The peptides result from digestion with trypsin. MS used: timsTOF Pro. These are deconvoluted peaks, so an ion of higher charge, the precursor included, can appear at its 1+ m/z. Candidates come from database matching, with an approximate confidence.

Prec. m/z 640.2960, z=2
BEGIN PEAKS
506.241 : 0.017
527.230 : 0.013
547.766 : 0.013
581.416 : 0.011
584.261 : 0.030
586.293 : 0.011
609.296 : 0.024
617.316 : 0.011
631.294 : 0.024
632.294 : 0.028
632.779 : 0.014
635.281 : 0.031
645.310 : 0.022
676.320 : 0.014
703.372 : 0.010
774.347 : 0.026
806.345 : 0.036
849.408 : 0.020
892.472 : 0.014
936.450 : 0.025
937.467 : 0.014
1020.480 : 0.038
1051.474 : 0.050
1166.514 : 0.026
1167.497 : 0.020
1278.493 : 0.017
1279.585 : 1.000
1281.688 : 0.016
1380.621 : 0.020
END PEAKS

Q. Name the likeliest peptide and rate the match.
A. IDDSK[hydroxyisobutyryl]EAMER - 90%

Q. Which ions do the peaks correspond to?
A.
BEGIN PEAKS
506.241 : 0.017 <y4>
527.230 : 0.013 <?>
547.766 : 0.013 <?>
581.416 : 0.011 <?>
584.261 : 0.030 <?>
586.293 : 0.011 <?>
609.296 : 0.024 <?>
617.316 : 0.011 <a5>
631.294 : 0.024 <prec-H2O²⁺>
632.294 : 0.028 <?>
632.779 : 0.014 <?>
635.281 : 0.031 <y5>
645.310 : 0.022 <b5>
676.320 : 0.014 <?>
703.372 : 0.010 <?>
774.347 : 0.026 <b6>
806.345 : 0.036 <?>
849.408 : 0.020 <y6>
892.472 : 0.014 <?>
936.450 : 0.025 <y7>
937.467 : 0.014 <?>
1020.480 : 0.038 <?>
1051.474 : 0.050 <y8>
1166.514 : 0.026 <y9>
1167.497 : 0.020 <?>
1278.493 : 0.017 <?>
1279.585 : 1.000 <prec>
1281.688 : 0.016 <?>
1380.621 : 0.020 <?>
END PEAKS

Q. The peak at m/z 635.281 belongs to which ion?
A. For m/z 635.281, the assignment is y5: the last 5 residues (EAMER), charge 1+.

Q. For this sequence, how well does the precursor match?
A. The mass error is +1.0 ppm, as the calculated m/z is 640.2954.

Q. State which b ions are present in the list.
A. b5 and b6.

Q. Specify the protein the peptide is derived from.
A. Transformer-2 protein homolog alpha (Tra2a, Q6PFR5), residues 168 to 177.